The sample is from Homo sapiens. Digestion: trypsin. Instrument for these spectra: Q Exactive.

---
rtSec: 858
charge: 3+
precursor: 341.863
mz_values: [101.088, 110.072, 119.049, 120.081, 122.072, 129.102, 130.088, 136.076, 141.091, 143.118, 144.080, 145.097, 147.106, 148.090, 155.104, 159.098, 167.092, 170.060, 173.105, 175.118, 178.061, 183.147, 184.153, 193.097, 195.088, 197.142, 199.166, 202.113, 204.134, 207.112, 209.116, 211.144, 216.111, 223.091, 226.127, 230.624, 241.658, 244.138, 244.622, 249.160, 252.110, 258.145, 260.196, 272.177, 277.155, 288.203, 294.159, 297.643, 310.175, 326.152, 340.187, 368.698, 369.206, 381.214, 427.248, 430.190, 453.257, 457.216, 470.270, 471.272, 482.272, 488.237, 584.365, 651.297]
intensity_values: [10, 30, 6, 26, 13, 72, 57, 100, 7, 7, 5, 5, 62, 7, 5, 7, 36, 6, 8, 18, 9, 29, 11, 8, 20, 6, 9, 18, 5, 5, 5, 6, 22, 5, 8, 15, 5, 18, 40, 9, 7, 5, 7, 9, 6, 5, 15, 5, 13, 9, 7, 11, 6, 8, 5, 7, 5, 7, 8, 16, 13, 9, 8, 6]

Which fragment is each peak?
- y2, 260.196
- b2, 195.088
- b3, 294.159
- b4, 488.237
- b4++, 244.622
- b5, 651.297
- b5++, 326.152
- y1-H2O, 129.102
- y1-NH3, 130.088
- a2, 167.092
- internal-VH(cam)Y, 457.216
- H immonium, 110.072
- Y immonium, 136.076

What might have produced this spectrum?
GHVH(cam)YLIK, 0.90

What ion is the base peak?
m/z 136.076: Y immonium, the immonium ion of tyrosine.

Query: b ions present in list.
b2, b3, b4 and b5.

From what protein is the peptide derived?
Chromodomain-helicase-DNA-binding protein 4 (CHD4, Q14839), residues 636 to 643.